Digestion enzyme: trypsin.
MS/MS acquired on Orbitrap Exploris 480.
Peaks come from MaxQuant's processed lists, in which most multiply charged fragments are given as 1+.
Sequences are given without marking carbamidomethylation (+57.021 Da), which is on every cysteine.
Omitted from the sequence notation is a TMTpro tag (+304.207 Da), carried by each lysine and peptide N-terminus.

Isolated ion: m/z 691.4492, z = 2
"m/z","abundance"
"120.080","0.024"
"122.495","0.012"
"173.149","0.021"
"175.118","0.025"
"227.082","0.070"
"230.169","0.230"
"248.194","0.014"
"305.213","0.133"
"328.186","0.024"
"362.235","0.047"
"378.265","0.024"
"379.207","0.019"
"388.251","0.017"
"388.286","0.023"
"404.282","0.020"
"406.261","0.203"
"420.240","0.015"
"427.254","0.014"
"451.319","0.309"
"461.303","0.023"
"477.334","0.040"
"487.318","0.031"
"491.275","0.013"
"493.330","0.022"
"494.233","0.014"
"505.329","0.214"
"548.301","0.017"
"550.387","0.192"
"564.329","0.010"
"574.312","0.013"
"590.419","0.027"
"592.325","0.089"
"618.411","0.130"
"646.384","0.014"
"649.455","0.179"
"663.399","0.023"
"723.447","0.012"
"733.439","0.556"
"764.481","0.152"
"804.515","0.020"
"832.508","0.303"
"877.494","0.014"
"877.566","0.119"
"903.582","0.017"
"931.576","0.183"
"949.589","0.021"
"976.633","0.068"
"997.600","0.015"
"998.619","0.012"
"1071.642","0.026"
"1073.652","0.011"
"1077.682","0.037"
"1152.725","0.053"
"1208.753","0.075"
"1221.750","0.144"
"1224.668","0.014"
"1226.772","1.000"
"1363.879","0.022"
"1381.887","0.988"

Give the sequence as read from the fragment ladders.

Precursor m/z 691.4492, charge 2+, neutral mass 1380.884 Da.

With water plus a proton (19.018) as the starting point, the y ladder from the C-terminus reads:
y1 451.319: +432.301 = K(+304.21)
y2 550.387: +99.068 = V
y3 649.455: +99.068 = V
y4 764.481: +115.026 = D
y5 877.566: +113.085 = L/I
y6 976.633: +99.067 = V
MH+ exceeds the last y ion by 405.26, corresponding to T with the terminal +304.21

b ions in order from the N-terminus, measured from a proton (1.007):
b1 406.261: +405.254 = T with the terminal +304.21
b2 505.329: +99.068 = V
b3 618.411: +113.082 = L/I
b4 733.439: +115.028 = D
b5 832.508: +99.069 = V
b6 931.576: +99.068 = V
Beyond the last b ion, up to the whole peptide (MH+, less water): 432.30 = K(+304.21)

The peptide assignment is TVLDVVK, for which the calculated mass is 1380.884 Da. Caveat: nothing in these steps tells L from I.

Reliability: 99%
Fragment matches:
305.213 cleaved tag
328.186 internal VLD
378.265 a1
406.261 b1
427.254 internal VLDV
451.319 y1
477.334 a2
487.318 b2-18
505.329 b2
550.387 y2
590.419 a3
618.411 b3
649.455 y3
733.439 b4
764.481 y4
804.515 a5
832.508 b5
877.566 y5
903.582 a6
931.576 b6
976.633 y6
1381.887 parent